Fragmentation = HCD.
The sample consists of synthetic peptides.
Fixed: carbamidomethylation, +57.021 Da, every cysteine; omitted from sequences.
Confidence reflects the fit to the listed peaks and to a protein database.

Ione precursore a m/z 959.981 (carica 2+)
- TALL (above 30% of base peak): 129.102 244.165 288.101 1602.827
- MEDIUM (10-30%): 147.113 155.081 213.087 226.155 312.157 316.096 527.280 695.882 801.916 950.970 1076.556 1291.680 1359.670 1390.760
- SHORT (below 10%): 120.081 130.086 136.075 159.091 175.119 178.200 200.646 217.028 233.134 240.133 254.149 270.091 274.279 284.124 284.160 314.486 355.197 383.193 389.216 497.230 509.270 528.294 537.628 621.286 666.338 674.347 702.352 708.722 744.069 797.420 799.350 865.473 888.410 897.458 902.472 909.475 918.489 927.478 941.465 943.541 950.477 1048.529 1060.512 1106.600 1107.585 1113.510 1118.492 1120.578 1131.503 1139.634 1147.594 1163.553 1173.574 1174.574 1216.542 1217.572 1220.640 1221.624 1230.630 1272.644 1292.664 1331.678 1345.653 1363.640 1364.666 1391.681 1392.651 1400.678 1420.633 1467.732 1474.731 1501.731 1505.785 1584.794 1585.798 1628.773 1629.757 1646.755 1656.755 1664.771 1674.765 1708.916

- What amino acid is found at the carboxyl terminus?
  The residue is lysine (K).

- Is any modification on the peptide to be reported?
  No modifications to list.

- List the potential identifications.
  CGVPDVANYRLFPGEPK
Probability: 99%
Runners-up: none

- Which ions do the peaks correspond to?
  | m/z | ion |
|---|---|
| 244.17 | y2 |
| 1602.83 | y14 |
| 129.10 | y1-H2O |
| 527.28 | y5 |
| 801.92 | y14++ |
| 226.16 | y2-H2O |
| 950.97 | prec-H2O++ |
| 147.11 | y1 |
| 1291.68 | y11 |
| 312.16 | int VPD |
| 1390.76 | y12 |
| 695.88 | y12++ |
| 254.15 | int GVP |
| 284.12 | int PGE |
| 1585.80 | y14-NH3 |
| 1392.65 | b12 |
| 355.20 | y3-H2O |
| 136.08 | immonium Y |
| 1505.79 | y13 |
| 383.19 | int PDVA |
| 943.54 | y8 |
| 120.08 | immonium F |
| 1220.64 | y10 |
| 509.27 | y5-H2O |
| 674.35 | y6 |
| 130.09 | y1-NH3 |
| 1584.79 | y14-H2O |
| 1106.60 | y9 |

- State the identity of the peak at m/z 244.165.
  At m/z 244.165: y2, corresponding to the last 2 residues (PK), charge 1+.